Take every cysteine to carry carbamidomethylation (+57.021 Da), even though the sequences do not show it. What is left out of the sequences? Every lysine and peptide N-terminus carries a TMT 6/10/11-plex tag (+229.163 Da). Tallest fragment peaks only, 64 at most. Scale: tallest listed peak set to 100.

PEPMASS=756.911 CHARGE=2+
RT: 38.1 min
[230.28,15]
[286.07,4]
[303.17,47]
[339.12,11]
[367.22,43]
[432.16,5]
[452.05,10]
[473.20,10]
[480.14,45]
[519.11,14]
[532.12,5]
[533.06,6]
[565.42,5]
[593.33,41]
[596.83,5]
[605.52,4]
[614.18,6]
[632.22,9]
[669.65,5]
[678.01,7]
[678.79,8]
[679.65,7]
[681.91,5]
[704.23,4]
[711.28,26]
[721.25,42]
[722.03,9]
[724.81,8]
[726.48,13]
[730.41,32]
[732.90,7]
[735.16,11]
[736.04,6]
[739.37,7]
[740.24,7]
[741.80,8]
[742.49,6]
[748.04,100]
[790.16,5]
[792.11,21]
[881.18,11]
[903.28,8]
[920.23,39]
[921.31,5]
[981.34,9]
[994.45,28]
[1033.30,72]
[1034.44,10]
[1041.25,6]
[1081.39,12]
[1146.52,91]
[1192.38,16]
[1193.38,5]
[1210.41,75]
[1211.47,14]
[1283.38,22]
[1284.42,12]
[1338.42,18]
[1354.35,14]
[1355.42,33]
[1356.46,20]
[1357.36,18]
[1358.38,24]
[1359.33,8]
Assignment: HLLQCLSEQR
Estimated probability: 0.99
Modifications: only the fixed ones
Bond coverage: 9 of 9
Protein: Zinc finger and BTB domain-containing protein 18 (Zbtb18, Q9WUK6)
Position in protein: 9-18
Protein's organism: Mus musculus
Observed mass: 1511.807 Da
Residues whose order the peaks leave open: none
Fragment annotation: 303.17 -> y2 +QR; 432.16 -> y3 +E; 519.11 -> y4 +S; 632.22 -> y5 +L; 792.11 -> y6 +C; 920.23 -> y7 +Q; 1033.30 -> y8 +L; 1146.52 -> y9 +L; 367.22 -> b1 +H; 480.14 -> b2 +L; 593.33 -> b3 +L; 721.25 -> b4 +Q; 881.18 -> b5 +C; 994.45 -> b6 +L; 1081.39 -> b7 +S; 1210.41 -> b8 +E; 1338.42 -> b9 +Q; 286.07 -> y2-17; 614.18 -> y5-18; 903.28 -> y7-17; 704.23 -> b4-17; 1192.38 -> b8-18; 339.12 -> a1; 452.05 -> a2; 748.04 -> precursor-18^2; 921.31 -> y7 M+1; 1034.44 -> y8 M+1; 1211.47 -> b8 M+1

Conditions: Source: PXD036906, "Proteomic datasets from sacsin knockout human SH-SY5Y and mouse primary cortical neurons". Biological source: Mus musculus. The proteins were cleaved with trypsin. Fragmentation method: CID. Low-resolution MS/MS; allow 0.5 m/z on fragment masses.